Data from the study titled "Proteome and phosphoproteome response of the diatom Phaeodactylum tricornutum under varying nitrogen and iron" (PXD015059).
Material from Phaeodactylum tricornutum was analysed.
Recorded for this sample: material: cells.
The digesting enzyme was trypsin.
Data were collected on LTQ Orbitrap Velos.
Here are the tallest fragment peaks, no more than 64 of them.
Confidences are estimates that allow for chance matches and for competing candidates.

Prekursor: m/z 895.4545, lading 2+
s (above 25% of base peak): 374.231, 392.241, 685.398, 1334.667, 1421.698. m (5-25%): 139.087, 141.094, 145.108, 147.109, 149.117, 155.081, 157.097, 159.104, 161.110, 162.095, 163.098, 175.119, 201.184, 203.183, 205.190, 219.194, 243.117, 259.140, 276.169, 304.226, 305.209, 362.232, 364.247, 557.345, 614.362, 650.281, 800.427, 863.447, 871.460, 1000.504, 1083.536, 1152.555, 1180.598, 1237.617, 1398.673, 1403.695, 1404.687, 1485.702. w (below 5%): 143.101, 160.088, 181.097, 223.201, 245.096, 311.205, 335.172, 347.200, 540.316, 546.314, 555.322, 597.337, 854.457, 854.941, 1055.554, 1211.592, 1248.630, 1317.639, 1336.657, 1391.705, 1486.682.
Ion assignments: 175.119 y1, 276.169 y2, 347.200 y3, 557.345 y5, 614.362 y6, 685.398 y7, 800.427 y8, 871.460 y9, 1000.504 y10, 1398.673 y14, 392.241 b1, 546.314 b3, 259.140 y2-NH3, 540.316 y5-NH3, 597.337 y6-NH3, 1083.536 y11-CH4SO, 1180.598 y12-CH4SO, 1237.617 y13-CH4SO, 1334.667 y14-CH4SO, 364.247 a1
Candidate peptides:
- (itraq8)-SPGPM(ox)EADAGPLATR 0.99
Mods: an iTRAQ 8-plex tag on the N-terminus and oxidation on M5; Elemental formula: C68[13C]7H124N21[15N]O26S; Error: -2.2 ppm; Organism: Phaeodactylum tricornutum; Order not shown by the fragments: P2-G3, P4-M5, P11-L12